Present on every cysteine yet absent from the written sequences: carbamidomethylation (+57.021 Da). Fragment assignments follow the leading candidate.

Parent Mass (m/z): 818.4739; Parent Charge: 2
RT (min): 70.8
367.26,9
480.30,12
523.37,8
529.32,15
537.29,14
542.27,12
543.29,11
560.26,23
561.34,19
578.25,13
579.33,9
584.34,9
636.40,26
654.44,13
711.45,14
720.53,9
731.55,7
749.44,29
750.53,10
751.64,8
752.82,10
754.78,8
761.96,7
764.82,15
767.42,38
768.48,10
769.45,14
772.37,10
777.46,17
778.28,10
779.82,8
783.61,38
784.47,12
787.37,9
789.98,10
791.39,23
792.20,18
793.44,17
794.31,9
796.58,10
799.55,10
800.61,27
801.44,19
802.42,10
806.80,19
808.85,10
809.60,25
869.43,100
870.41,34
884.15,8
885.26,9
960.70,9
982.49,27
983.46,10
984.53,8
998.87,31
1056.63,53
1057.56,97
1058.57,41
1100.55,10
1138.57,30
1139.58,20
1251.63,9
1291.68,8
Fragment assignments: 772.37 = y7+; 869.43 = y8+ +P; 982.49 = y9+ +I; 1138.57 = y11+ +GV; 1251.63 = y12+ +I; 654.44 = b7+; 767.42 = b8+ +I; 367.26 = b4-H2O+; 480.30 = b5-H2O+; 537.29 = b6-H2O+; 636.40 = b7-H2O+; 749.44 = b8-H2O+; 809.60 = precursor-H2O++; 750.53 = b8-H2O+ 13C; 768.48 = b8+ 13C; 870.41 = y8+ 13C; 983.46 = y9+ 13C; 1139.58 = y11+ 13C
Proposed sequence: ALLSIGVIPATVDPNR
Assignment confidence: very likely
Formula: C73H126N20O22; Calculated mass: 1634.9356 Da; Precursor mass error: -1.4 ppm; Share of listed intensity explained: 36%; Bonds covered: 5 of 15; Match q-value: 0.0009

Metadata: Digested with trypsin. Precursor fragmentation: CID. Fragment m/z values are accurate only to about 0.5.